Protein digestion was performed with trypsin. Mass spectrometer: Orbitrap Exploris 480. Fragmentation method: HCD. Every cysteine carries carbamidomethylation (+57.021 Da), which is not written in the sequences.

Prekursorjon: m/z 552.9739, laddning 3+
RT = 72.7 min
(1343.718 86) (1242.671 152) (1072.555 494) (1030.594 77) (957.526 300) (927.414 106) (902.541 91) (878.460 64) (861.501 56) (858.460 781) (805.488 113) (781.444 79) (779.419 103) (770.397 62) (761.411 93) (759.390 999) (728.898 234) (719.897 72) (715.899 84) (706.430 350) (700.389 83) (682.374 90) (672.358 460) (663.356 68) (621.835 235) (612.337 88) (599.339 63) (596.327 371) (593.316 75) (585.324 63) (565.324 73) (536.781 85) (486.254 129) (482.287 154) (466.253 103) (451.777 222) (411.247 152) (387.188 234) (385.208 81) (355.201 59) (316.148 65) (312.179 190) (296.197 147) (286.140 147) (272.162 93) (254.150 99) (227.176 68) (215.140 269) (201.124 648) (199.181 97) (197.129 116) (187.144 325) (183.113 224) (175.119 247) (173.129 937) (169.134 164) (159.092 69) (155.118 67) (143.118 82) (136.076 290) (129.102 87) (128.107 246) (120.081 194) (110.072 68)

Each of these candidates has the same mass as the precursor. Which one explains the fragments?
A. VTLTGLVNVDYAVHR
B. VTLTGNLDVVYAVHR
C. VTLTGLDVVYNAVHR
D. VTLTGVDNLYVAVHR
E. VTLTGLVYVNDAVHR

Best fit: C

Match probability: 0.99
Peaks accounted for: 110.072: immonium H; 136.076: immonium Y; 173.129: a2; 175.119: y1; 183.113: b2-H2O; 187.144: internal TL-CO; 197.129: internal TL-H2O; 201.124: b2; 215.140: internal TL; 254.150: internal LTG-H2O; 272.162: internal LTG; 286.140: internal GLD; 296.197: b3-H2O; 312.179: y2; 385.208: internal GLDV; 387.188: internal TGLD; 411.247: y3; 482.287: y4; 536.781: y9²⁺; 593.316: y10²⁺; 596.327: y5; 621.835: y11²⁺; 663.356: y12-H2O²⁺; 672.358: y12²⁺; 682.374: b7-H2O; 700.389: b7; 719.897: y13-H2O²⁺; 728.898: y13²⁺; 759.390: y6; 779.419: y14²⁺; 781.444: b8-H2O; 858.460: y7; 957.526: y8; 1072.555: y9; 1242.671: y11; 1343.718: y12